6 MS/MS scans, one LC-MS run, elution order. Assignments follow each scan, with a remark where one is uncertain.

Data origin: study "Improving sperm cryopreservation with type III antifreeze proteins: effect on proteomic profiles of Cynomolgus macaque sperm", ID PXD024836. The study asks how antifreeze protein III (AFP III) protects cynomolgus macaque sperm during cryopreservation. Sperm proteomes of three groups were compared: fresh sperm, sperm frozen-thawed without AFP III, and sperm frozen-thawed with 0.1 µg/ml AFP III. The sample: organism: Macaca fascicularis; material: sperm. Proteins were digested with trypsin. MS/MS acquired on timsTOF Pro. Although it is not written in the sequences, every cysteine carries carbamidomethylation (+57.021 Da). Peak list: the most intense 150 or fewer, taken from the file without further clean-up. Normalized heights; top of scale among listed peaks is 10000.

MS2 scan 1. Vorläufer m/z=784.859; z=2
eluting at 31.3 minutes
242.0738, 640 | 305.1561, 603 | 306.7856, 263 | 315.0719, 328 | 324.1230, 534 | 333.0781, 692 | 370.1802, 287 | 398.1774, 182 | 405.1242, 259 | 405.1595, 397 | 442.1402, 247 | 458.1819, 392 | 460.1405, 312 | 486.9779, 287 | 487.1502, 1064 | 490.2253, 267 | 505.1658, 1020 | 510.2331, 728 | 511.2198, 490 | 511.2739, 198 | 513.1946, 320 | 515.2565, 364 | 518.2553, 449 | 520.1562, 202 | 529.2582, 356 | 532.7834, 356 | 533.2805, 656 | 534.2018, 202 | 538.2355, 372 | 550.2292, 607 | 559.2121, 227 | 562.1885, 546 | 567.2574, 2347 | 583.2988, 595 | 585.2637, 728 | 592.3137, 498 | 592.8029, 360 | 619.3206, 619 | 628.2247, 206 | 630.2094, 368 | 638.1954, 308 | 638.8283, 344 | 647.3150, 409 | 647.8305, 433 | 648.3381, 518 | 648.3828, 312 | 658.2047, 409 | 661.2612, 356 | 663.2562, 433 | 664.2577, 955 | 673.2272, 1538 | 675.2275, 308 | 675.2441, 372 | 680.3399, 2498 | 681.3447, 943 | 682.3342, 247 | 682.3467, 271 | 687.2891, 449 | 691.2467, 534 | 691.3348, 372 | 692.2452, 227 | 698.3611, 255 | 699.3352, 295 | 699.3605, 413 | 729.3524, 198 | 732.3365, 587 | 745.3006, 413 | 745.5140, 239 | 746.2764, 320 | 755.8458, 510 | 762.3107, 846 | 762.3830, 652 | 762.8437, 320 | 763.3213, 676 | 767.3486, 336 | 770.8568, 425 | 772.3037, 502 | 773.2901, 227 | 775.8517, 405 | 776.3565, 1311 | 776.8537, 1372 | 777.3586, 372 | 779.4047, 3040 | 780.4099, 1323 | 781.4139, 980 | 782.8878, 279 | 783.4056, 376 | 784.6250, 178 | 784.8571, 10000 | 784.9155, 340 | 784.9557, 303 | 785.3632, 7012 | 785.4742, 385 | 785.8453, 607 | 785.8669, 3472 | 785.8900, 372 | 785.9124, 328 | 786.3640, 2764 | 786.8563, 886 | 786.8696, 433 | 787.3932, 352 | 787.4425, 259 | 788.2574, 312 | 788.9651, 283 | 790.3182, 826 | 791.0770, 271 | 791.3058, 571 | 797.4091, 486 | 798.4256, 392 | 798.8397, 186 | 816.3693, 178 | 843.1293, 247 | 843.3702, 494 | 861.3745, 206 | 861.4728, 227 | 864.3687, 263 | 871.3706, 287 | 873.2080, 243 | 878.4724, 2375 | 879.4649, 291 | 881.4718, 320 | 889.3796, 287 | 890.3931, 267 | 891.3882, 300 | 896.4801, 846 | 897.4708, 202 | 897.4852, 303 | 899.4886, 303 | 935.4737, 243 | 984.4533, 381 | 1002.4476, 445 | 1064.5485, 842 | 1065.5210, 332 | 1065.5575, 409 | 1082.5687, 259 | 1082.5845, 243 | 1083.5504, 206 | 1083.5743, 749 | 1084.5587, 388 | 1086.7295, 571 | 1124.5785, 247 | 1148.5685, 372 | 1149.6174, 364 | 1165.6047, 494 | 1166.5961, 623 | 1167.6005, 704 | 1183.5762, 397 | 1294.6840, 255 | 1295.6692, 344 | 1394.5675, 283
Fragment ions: 315.07 = b3-H2O | 333.08 = b3 | 487.15 = b5-H2O | 505.17 = b5 | 510.23 = y4 | 532.78 = y9^2+ | 550.23 = y5-NH3 | 567.26 = y5 | 583.30 = y10^2+ | 638.83 = y12-NH3^2+ | 673.23 = b6-H2O | 680.34 = y6 | 681.34 = y6 isotope | 682.35 = y6 2nd isotope | 691.25 = b6 | 692.25 = b6 isotope | 762.31 = a7 | 762.38 = y7-NH3 | 772.30 = b7-H2O | 775.85 = p-H2O^2+ | 776.36 = p-NH3^2+ | 776.85 = p-NH3^2+ isotope | 777.36 = p-NH3^2+ 2nd isotope | 779.40 = y7 | 780.41 = y7 isotope | 781.41 = y7 2nd isotope | 784.86 = p^2+ | 785.36 = p^2+ isotope | 785.87 = p^2+ 2nd isotope | 786.36 = p^2+ 3rd isotope | 790.32 = b7 | 871.37 = b8-H2O | 878.47 = y8 | 889.38 = b8 | 984.45 = b9-H2O | 1002.45 = b9 | 1064.55 = y9 | 1065.56 = y9 isotope | 1148.57 = y10-NH3 | 1165.60 = y10
Leading candidate: DCGATWVVLGHS[-18.0106]ER
Chance of being right: 0.50
Next best: DCGATWVVLGHSE[-18.0106]R, 0.40
Precursor neutral mass: 1567.703 Da

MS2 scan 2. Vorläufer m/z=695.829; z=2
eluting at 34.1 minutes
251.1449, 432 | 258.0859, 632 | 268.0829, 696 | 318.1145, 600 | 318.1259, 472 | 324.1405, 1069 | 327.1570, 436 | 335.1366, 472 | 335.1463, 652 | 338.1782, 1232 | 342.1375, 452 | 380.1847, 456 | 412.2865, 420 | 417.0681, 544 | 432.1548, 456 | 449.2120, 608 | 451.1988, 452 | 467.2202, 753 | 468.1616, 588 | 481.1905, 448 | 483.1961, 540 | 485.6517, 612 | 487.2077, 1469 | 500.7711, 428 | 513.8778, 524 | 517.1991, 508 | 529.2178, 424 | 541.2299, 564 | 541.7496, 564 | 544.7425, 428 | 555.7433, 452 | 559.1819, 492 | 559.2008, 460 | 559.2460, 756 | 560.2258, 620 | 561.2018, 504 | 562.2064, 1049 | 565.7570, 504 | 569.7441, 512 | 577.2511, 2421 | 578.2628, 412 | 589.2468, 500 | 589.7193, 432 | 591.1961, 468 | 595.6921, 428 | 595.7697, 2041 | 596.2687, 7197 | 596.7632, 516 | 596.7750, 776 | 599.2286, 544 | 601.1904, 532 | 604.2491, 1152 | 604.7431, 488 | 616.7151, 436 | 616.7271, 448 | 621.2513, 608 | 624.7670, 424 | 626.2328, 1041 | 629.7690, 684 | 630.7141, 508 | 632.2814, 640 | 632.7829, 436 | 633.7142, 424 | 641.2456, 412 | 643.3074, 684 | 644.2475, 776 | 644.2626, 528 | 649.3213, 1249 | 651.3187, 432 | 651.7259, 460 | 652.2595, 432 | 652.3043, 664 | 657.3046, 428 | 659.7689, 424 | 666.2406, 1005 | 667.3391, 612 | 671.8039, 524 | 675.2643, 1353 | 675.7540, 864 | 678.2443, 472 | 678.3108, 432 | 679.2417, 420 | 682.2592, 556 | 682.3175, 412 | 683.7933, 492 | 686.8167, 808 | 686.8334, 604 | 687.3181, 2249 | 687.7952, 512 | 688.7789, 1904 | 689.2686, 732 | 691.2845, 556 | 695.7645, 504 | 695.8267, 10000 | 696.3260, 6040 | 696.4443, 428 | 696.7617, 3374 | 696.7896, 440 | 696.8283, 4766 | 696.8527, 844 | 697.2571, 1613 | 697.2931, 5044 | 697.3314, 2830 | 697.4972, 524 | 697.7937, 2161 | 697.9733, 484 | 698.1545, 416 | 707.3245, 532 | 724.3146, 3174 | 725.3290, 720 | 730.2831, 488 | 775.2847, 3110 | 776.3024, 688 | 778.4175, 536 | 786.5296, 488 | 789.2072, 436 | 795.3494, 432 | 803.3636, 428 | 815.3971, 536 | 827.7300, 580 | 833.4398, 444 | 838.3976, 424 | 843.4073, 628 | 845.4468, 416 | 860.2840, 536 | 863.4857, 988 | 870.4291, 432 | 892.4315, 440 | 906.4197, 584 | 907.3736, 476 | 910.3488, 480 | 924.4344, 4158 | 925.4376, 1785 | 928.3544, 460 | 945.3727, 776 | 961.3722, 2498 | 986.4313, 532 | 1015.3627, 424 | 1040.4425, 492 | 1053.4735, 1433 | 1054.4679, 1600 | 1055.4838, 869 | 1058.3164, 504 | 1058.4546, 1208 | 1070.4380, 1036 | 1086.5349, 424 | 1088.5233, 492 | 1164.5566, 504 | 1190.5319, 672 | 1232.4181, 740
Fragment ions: 338.18 = b3 | 449.21 = b4-H2O | 467.22 = b4 | 559.25 = y5-H2O | 560.23 = y5-NH3 | 577.25 = y5 | 595.77 = y10^2+ | 643.31 = y11-H2O^2+ | 649.32 = b6-H2O | 652.30 = y11^2+ | 667.34 = b6 | 686.82 = p-H2O^2+ | 687.32 = p-NH3^2+ | 695.83 = p^2+ | 696.33 = p^2+ isotope | 724.31 = y6 | 906.42 = y8-H2O | 924.43 = y8 | 925.44 = y8 isotope | 1053.47 = y9 | 1054.47 = y9 isotope | 1190.53 = y10
Leading candidate: SLHESLFGEESR
Chance of being right: 0.80
Next best: none close
Precursor neutral mass: 1389.643 Da

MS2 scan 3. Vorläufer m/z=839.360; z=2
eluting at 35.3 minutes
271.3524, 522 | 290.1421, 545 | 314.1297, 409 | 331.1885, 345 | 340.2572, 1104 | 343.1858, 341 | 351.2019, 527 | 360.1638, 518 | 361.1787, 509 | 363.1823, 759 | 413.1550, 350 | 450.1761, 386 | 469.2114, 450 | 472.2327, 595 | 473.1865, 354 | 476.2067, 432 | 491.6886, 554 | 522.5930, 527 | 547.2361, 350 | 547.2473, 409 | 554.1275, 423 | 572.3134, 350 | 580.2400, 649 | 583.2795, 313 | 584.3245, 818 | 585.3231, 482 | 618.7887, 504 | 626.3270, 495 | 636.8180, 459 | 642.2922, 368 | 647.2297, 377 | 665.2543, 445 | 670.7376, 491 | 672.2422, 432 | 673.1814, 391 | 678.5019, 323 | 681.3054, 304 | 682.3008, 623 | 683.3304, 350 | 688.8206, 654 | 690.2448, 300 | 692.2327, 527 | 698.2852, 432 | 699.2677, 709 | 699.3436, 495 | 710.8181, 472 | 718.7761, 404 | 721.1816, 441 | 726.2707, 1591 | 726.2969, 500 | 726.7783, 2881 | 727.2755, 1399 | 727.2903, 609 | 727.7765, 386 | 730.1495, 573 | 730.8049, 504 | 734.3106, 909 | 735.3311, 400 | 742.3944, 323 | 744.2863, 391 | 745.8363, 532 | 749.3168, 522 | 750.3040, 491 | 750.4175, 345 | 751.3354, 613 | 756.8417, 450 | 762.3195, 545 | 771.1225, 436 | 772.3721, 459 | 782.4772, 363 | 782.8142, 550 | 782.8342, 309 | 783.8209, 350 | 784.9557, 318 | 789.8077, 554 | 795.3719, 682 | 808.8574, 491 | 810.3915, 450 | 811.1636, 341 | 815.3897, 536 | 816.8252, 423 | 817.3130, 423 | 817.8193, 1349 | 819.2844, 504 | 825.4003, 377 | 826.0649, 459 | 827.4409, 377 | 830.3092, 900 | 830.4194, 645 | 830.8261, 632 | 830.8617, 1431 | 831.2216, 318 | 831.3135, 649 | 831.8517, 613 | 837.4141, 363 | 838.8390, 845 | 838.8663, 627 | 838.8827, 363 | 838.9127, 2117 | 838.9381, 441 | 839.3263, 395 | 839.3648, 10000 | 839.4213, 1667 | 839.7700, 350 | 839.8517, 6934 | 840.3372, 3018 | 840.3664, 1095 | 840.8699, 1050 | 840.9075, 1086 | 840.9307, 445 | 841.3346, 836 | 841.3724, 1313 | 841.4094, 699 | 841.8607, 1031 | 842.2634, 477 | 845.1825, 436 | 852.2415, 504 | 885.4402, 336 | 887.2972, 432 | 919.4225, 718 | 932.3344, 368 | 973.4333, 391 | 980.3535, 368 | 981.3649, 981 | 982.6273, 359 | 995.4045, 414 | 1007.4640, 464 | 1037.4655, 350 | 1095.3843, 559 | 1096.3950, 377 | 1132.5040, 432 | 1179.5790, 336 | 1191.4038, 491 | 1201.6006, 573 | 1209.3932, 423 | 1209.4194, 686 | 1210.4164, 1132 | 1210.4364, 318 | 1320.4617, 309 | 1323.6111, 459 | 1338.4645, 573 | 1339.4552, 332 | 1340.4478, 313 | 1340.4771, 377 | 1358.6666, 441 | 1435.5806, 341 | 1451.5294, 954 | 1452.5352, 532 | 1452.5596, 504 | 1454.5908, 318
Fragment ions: 290.14 = y2 | 340.26 = b3 | 361.18 = y3 | 476.21 = y4 | 547.25 = y5 | 584.32 = b5 | 585.32 = b5 isotope | 699.34 = b6 | 726.27 = y13^2+ | 749.32 = y7 | 782.81 = y14^2+ | 830.86 = p-NH3^2+ | 1191.40 = y11-H2O | 1209.42 = y11 | 1320.46 = y12-H2O | 1338.46 = y12 | 1451.53 = y13 | 1452.54 = y13 isotope
Leading candidate: IILEDDN[+0.9840]DAMADADR
Chance of being right: 0.85
Next best: none close
Share of listed intensity explained: 12% | Precursor neutral mass: 1676.705 Da

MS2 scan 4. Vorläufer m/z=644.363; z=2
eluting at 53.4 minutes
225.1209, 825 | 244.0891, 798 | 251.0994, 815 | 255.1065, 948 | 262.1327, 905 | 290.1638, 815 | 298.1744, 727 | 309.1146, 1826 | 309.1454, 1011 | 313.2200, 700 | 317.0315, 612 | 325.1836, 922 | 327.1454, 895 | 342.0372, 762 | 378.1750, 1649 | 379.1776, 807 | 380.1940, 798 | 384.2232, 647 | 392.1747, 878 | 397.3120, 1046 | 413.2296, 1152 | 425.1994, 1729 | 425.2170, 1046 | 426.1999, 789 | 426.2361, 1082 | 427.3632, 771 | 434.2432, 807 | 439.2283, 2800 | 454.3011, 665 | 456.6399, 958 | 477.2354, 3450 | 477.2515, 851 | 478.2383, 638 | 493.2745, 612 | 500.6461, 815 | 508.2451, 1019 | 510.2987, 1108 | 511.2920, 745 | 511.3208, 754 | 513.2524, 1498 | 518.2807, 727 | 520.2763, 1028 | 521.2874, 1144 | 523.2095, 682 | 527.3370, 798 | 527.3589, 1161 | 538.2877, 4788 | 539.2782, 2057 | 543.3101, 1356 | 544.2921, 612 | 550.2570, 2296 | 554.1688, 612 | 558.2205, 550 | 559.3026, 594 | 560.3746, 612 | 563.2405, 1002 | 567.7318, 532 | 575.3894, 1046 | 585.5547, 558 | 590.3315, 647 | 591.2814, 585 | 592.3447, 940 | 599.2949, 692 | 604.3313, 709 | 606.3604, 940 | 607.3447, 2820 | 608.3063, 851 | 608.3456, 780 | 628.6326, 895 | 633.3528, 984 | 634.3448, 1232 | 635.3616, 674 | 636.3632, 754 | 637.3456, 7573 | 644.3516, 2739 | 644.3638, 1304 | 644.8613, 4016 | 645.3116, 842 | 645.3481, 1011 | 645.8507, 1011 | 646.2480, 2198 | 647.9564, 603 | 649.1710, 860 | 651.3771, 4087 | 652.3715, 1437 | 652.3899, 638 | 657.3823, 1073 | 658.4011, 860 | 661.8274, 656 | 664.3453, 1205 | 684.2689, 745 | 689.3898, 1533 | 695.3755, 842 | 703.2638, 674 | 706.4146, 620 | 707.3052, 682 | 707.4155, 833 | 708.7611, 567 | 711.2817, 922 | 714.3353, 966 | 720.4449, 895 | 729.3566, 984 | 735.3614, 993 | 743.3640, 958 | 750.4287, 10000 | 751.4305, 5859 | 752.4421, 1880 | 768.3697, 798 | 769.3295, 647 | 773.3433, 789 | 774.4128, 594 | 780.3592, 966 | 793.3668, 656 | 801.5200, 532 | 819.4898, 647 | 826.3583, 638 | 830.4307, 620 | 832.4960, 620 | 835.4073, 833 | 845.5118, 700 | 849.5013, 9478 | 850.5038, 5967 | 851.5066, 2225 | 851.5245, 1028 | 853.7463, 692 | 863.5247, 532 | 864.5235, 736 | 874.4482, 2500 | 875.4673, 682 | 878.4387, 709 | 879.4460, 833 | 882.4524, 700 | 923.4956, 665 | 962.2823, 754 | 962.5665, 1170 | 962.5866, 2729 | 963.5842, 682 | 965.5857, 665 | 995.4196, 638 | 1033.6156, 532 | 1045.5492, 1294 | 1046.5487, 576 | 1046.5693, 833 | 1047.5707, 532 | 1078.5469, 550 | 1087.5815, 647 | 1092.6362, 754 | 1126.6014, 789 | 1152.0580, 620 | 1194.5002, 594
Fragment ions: 255.11 = b4 | 262.13 = y2 | 425.20 = y3 | 426.20 = y3 isotope | 439.23 = b6 | 510.30 = a7 | 520.28 = y4-H2O | 538.29 = b7 | 607.34 = y12-NH3^2+ | 635.36 = p-H2O^2+ | 637.35 = y5 | 644.36 = p^2+ | 651.38 = b8 | 750.43 = y6 | 751.43 = y6 isotope | 845.51 = b10-H2O | 849.50 = y7 | 850.50 = y7 isotope | 851.51 = y7 2nd isotope | 863.52 = b10 | 962.59 = y8 | 963.58 = y8 isotope | 1033.62 = y9
Leading candidate: GT[-18.0106]GGALVLVLYDK
Chance of being right: 0.85
Next best: none close
Share of listed intensity explained: 37% | Precursor neutral mass: 1286.711 Da

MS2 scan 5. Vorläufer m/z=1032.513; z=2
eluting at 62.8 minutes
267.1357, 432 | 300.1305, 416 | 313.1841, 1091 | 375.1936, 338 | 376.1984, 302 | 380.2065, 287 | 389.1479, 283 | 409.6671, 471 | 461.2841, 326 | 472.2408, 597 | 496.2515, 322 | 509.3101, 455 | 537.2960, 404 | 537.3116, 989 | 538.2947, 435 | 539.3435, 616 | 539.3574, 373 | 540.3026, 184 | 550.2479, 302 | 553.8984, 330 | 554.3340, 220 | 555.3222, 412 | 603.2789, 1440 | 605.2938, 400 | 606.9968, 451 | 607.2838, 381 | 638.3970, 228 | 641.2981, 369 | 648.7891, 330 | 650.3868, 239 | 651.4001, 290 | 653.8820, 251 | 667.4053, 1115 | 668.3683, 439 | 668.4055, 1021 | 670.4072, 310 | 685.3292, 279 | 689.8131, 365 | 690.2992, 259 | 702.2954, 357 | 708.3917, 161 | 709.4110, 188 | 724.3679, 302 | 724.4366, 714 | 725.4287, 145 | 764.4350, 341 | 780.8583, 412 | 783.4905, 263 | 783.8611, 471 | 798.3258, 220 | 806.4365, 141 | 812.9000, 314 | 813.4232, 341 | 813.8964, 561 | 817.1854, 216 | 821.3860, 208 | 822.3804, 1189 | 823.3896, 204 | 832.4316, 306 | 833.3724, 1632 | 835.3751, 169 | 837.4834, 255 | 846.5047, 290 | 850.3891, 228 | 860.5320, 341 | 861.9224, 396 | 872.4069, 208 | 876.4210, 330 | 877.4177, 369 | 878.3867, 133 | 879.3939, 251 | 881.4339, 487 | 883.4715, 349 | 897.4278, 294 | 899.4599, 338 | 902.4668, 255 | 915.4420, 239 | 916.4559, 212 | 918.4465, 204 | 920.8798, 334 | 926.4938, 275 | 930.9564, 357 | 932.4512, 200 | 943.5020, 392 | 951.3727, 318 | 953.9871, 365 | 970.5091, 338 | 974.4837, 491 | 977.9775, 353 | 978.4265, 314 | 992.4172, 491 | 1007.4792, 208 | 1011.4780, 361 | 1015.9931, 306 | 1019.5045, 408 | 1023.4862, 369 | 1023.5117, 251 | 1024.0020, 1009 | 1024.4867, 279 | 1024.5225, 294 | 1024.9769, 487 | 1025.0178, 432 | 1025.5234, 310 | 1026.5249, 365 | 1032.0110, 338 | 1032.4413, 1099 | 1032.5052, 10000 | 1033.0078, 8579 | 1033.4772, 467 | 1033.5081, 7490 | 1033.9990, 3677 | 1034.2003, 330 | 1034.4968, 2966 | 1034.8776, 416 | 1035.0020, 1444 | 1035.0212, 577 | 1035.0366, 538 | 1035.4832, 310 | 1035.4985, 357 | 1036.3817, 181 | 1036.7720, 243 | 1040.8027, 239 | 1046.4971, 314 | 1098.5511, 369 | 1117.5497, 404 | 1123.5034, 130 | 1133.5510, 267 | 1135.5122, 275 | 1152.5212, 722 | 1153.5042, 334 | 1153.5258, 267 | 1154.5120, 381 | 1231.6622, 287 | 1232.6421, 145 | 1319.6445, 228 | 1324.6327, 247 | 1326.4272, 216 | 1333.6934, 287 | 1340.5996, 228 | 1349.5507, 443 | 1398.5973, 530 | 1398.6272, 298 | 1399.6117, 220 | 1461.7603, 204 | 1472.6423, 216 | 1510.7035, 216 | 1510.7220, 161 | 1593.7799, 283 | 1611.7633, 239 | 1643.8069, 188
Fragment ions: nothing assigned
Leading candidate: none found
Precursor neutral mass: 2063.011 Da

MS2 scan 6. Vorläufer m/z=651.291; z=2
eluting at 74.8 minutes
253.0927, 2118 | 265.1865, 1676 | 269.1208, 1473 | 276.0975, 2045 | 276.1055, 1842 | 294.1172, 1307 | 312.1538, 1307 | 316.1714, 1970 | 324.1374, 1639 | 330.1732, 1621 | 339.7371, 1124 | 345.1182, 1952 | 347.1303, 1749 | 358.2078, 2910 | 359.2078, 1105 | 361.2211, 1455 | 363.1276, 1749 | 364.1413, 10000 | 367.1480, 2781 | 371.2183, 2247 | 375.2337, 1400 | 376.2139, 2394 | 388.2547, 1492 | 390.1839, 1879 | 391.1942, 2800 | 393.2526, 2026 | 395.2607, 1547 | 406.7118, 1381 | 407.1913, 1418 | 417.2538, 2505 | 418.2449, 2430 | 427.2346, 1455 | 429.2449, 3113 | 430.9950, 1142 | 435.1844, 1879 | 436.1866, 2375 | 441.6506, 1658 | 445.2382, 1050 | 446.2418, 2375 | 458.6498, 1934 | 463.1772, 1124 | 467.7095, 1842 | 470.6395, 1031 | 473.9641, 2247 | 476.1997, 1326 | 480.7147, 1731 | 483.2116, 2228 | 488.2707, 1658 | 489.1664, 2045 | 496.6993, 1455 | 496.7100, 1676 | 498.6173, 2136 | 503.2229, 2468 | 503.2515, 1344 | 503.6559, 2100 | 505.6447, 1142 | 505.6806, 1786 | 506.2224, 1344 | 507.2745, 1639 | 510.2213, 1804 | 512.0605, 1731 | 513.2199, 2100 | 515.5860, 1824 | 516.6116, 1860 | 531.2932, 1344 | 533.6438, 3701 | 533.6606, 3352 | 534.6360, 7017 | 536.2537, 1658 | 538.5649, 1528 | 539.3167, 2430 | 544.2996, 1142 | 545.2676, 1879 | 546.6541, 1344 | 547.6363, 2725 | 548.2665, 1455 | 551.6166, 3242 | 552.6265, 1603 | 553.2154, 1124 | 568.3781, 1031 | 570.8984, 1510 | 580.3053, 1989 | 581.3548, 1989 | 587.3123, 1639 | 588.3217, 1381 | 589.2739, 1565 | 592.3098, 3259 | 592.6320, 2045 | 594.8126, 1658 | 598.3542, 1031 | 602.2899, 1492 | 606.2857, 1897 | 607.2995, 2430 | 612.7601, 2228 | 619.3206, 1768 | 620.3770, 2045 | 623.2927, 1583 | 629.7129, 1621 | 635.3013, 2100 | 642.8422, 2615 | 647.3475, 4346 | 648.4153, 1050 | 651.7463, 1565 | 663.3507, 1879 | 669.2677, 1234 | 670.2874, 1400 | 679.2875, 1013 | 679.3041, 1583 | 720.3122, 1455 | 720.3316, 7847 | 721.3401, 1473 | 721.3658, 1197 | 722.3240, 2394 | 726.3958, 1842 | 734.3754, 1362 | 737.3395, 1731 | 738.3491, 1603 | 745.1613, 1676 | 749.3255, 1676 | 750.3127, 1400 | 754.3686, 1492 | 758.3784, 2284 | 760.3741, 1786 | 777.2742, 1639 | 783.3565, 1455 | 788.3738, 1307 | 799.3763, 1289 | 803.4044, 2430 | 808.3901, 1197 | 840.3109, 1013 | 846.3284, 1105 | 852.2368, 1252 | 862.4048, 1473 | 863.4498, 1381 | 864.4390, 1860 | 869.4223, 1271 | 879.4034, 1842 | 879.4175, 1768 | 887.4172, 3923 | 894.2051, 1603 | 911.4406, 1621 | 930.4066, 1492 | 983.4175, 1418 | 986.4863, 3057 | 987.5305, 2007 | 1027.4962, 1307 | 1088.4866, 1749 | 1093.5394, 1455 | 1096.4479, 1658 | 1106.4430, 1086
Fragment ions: 276.10 = y2 | 345.12 = y3-H2O | 363.13 = y3 | 364.14 = b3 | 407.19 = a4 | 435.18 = b4 | 623.29 = y5 | 679.30 = b6 | 720.33 = y6 | 721.34 = y6 isotope
Leading candidate: YEAAFPFLSPC
Chance of being right: 0.70
Next best: none close
Precursor neutral mass: 1300.567 Da